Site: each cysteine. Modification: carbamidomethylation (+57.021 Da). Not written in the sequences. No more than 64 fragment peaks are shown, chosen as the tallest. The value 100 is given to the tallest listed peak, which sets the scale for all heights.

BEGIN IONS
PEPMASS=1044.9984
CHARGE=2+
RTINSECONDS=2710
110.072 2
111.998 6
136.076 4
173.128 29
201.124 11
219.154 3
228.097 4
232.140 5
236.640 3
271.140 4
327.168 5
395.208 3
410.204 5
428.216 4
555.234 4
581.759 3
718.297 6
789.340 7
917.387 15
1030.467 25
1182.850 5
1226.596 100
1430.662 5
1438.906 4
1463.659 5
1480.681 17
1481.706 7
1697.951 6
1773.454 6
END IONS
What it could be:
* TVSGTVNGM[Oxidation]PVLQAYCYGR | confident, 99%
Modifications: oxidation on M9; Chemical formula: C89H141N25O29S2; Calculated monoisotopic mass: 2087.9768 Da; Bonds covered: 10 of 18; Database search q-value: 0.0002; From protein: 5'-nucleotidase (TPE_0395, S6A2R0); Observed mass: 2087.982 Da; Stretches of unproven order: T1-V2, S3-N7, G8-M9, P10-V11, G18-R19
Interpreted peaks: y10 1226.596, a2 173.128, y8 1030.467, y7 917.387, b2 201.124, y6 789.340, y5 718.297, y12 1430.662, y2 232.140, b4-H2O 327.168, y4 555.234, b5-H2O 428.216, immonium Y 136.076, internal-VNG 271.140, y3 395.208

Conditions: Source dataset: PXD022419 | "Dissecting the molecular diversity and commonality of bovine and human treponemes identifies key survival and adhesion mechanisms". Experimental condition: organism: Treponema pedis; material: cell pellet. Proteins were cut into peptides with trypsin. Mass spectrometer: Q Exactive.